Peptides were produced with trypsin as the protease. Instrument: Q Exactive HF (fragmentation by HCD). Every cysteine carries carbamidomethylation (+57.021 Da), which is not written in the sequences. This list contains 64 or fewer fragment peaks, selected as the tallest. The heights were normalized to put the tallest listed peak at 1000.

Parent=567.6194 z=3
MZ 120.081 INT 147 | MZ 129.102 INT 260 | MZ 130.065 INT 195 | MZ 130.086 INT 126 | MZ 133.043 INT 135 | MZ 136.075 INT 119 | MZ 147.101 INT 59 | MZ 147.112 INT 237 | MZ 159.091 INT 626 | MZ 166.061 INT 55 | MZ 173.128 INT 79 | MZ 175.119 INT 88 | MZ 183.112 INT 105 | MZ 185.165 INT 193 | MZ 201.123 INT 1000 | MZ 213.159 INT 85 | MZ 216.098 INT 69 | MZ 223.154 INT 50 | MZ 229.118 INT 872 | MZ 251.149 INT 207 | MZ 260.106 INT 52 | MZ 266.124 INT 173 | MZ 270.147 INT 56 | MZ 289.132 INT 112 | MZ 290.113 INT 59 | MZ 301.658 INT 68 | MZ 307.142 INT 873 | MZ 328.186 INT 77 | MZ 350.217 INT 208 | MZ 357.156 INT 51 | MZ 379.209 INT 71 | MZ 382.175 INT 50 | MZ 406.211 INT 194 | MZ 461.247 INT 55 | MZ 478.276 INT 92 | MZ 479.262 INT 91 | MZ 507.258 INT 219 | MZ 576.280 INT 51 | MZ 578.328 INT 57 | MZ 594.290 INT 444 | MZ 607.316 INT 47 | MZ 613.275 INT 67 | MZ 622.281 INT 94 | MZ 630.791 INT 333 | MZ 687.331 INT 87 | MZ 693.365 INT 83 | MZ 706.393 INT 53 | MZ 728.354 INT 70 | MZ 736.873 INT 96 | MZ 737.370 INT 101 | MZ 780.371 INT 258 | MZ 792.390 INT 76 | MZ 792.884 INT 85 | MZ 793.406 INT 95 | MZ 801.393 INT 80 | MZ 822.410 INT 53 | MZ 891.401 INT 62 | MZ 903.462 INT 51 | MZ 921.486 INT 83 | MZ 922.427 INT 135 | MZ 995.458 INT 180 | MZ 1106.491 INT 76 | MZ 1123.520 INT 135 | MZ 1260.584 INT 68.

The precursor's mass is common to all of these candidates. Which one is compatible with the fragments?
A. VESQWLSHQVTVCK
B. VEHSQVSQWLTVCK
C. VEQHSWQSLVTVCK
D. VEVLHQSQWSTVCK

D, i.e. VEVLHQSQWSTVCK.

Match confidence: 0.99
Assignments: a2 201.123, y2 307.142, b2 229.118, Imm-W 159.091, y5 594.290, y10++ 630.791, y1-H2O 129.102, y6 780.371, y1 147.112, y4 507.258, internal VLH 350.217, internal LH 251.149, y3 406.211, internal VL-CO 185.165, y8 995.458, internal HQ 266.124, Imm-C(cam) 133.043, y9 1123.520, y1-NH3 130.086, y5-NH3++ 289.132, y12++ M+1 737.370, y12++ 736.873, y10-NH3++ 622.281, internal VLHQ 478.276, internal EVLH 479.262, y11++ 687.331, y13-NH3++ 792.884, internal VL 213.159, b8 921.486, y13++ 801.393, b3 328.186, y13-H2O++ 792.390, y9-NH3 1106.491, internal LHQ 379.209, y12-NH3++ 728.354, internal QS 216.098, y10 1260.584, y7-NH3 891.401, y2-NH3 290.113, b5 578.328, b8++ 461.247, b6 706.393, internal VC 260.106, b8-H2O 903.462, y5-H2O 576.280, internal LH-CO 223.154, y6-NH3++ 382.175